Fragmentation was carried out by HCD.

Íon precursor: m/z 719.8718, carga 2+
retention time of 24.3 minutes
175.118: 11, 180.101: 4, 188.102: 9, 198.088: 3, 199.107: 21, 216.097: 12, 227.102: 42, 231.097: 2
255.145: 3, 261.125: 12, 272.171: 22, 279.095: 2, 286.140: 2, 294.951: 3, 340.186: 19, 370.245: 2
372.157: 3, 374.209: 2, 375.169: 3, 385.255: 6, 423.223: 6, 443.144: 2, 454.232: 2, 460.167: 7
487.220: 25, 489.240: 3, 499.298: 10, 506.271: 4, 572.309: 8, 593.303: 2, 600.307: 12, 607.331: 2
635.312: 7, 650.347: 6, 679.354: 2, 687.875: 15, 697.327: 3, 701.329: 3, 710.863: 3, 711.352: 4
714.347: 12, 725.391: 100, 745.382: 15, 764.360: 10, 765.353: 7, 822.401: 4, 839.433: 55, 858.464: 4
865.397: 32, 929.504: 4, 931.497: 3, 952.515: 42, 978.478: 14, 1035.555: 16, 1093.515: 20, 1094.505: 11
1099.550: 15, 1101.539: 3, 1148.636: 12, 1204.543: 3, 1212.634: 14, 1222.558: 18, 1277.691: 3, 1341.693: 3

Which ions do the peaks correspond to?
y1 +R at 175.118, y2 +P at 272.171, y3 +L at 385.255, y4 +N at 499.298, y6 +PE at 725.391, y7 +N at 839.433, y8 +L at 952.515, y9 +M(ox) at 1099.550, y10 +L at 1212.634, b2 +PE at 227.102, b3 +L at 340.186, b4 +M(ox) at 487.220, b5 +L at 600.307, b6 +N at 714.347, y2-NH3 at 255.145, y7-NH3 at 822.401, y9-CH4SO at 1035.555, y10-CH4SO at 1148.636, b4-CH4SO at 423.223, b6-CH4SO at 650.347, b6-NH3 at 697.327, a2 at 199.107, a5 at 572.309, parent-CH4SO++ at 687.875, parent-H2O++ at 710.863, parent-NH3++ at 711.352, int(LM(ox)) at 261.125, int(LM(ox)L) at 374.209, int(M(ox)LN) at 375.169, int(LNPE) at 454.232

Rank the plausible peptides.
PELM(ox)LNPENLPR
Certainty: 0.99

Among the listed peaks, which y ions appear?
y1, y2, y3, y4, y6, y7, y8, y9 and y10.